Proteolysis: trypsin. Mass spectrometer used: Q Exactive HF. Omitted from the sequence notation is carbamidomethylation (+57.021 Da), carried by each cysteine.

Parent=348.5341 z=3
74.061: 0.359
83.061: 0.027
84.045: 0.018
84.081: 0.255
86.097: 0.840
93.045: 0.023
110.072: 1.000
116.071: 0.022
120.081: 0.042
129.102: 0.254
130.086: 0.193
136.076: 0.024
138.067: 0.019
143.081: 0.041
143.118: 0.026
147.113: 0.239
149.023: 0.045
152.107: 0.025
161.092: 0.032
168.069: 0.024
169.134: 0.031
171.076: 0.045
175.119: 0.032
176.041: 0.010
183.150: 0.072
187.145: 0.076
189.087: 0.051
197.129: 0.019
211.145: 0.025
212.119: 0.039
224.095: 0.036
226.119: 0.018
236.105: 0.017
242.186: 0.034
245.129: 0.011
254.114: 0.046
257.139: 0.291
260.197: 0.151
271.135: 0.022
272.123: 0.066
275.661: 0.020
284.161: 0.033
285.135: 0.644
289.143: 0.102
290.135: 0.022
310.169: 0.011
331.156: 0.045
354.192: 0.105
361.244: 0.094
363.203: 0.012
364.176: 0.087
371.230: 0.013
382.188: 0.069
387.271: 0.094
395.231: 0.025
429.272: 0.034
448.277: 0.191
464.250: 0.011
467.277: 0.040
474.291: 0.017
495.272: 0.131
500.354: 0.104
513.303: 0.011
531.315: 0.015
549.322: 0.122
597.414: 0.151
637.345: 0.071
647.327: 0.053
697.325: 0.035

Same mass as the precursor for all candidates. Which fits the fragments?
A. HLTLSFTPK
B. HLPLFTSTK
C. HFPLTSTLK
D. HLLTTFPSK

C

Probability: 99%
Assignments: 74.061 = y1^2+, 84.081 = immonium K-NH3, 86.097 = immonium L/I, 110.072 = immonium H, 120.081 = immonium F, 129.102 = y1-H2O, 130.086 = y1-NH3, 147.113 = y1, 161.092 = int(TS-CO), 171.076 = int(TS-H2O), 183.150 = int(PL-CO), 189.087 = int(TS), 211.145 = int(PL), 242.186 = y2-H2O, 245.129 = int(FP), 257.139 = a2, 260.197 = y2, 272.123 = int(TST-H2O), 285.135 = b2, 290.135 = int(TST), 354.192 = a3, 361.244 = y3, 364.176 = b3-H2O, 371.230 = y7-H2O^2+, 382.188 = b3, 448.277 = y4, 467.277 = a4, 495.272 = b4, 531.315 = y5-H2O, 549.322 = y5